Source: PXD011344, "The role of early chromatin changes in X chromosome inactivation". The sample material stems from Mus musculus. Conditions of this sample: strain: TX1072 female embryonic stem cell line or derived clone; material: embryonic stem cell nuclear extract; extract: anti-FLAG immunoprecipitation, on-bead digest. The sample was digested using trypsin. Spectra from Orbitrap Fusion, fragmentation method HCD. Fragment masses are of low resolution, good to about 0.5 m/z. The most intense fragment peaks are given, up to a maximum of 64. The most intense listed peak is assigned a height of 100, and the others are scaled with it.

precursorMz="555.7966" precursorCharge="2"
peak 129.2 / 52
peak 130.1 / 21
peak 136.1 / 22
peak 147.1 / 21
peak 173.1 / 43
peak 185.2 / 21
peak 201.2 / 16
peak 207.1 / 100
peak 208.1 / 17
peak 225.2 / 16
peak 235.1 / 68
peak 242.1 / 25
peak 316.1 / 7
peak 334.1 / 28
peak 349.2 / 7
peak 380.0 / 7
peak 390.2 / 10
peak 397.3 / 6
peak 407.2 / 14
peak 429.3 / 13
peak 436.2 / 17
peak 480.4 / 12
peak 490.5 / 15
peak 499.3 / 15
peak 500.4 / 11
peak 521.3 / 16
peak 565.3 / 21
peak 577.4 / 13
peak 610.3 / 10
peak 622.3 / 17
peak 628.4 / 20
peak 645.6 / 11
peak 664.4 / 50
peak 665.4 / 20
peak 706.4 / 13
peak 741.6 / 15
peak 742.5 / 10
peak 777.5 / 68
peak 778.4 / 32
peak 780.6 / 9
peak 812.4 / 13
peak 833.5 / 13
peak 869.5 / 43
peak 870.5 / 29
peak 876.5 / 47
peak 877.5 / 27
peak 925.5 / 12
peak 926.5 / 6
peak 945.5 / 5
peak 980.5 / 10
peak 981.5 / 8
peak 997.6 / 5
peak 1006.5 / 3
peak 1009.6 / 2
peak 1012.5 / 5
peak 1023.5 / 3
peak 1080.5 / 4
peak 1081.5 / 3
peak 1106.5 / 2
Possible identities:
1. SFVLVESVCK | 0.99
PTMs: none
Precursor mass error: -0.4 ppm
Cleavages seen: 8 of 9
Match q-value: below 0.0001
Source protein: Midasin (Mdn1, A2ANY6)
Position in protein: 301-310
Organism: Mus musculus
Measured neutral mass: 1109.579 Da
Annotation:
m/z 147.1: y1
m/z 349.2: y3
m/z 436.2: y4
m/z 565.3: y5
m/z 664.4: y6
m/z 777.5: y7
m/z 876.5: y8
m/z 1023.5: y9
m/z 235.1: b2
m/z 334.1: b3
m/z 129.2: y1-H2O
m/z 1006.5: y9-NH3
m/z 316.1: b3-H2O
m/z 429.3: b4-H2O
m/z 207.1: a2
m/z 833.5: a8
m/z 665.4: y6 13C
m/z 778.4: y7 13C
m/z 877.5: y8 13C